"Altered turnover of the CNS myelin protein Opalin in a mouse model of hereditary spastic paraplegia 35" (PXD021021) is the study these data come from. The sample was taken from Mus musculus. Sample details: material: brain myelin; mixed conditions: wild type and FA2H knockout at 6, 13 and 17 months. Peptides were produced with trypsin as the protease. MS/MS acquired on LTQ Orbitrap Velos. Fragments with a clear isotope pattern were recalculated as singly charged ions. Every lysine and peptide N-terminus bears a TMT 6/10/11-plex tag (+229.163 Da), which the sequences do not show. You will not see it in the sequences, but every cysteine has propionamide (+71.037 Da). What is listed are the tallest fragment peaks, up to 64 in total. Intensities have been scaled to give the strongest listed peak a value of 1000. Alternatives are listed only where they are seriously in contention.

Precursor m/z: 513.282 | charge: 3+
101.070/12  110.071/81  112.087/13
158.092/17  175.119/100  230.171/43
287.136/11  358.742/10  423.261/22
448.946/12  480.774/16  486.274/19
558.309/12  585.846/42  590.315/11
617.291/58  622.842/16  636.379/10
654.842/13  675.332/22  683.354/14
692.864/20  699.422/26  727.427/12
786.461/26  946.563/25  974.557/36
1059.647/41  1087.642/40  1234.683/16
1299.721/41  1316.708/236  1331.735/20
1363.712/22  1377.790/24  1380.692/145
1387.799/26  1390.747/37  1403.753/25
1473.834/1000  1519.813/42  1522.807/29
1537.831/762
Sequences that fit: {"EKEELM[Oxidation]ER": "probable"}
Modifications: oxidation on M6
Chemical formula: C59[13C]8H114N14[15N]2O22S
Monoisotopic mass: 1536.8223 Da
Intensity explained: 38%
Species: Mus musculus
Neutral mass: 1536.824 Da
Order not fixed by the main ion series: none
Identified fragments: y1 = 175.119; y7²⁺ = 590.315; b2²⁺ = 358.742; b3²⁺ = 423.261; b4 = 974.557; b5 = 1087.642; b6 = 1234.683; b7 = 1363.712; y1-NH3 = 158.092; y2-NH3 = 287.136; b7-CH4SO = 1299.721; a4 = 946.563; a5 = 1059.647; precursor = 1537.831; R-NH3 immonium = 112.087; intact tag = 230.171